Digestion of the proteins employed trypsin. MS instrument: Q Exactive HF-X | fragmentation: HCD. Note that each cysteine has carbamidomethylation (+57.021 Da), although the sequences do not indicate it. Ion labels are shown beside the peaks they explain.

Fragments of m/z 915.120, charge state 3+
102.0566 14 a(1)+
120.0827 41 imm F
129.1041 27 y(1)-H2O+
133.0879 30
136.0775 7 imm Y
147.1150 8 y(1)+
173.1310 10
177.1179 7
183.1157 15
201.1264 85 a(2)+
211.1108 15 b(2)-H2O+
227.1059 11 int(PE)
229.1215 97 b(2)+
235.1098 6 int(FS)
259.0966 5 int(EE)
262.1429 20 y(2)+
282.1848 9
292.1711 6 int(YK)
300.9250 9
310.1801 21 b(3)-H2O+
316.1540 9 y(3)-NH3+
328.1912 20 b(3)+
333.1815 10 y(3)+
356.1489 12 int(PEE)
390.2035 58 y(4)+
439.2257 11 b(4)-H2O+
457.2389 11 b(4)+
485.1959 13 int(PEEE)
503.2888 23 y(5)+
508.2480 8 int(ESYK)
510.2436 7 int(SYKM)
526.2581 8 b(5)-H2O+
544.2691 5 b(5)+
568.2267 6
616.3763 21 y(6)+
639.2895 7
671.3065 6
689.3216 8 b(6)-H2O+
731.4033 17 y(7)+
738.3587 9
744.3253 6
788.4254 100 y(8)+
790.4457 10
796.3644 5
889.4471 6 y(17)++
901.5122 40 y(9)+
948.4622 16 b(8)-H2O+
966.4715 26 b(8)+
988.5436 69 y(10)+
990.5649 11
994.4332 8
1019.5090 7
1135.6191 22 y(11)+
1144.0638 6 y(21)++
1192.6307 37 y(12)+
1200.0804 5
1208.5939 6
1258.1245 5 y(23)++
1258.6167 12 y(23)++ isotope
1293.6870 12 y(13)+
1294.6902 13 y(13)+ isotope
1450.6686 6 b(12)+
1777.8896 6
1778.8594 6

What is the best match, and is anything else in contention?
* EVVESYKMPEEETGFSLGDLLGADK: almost certain, 99%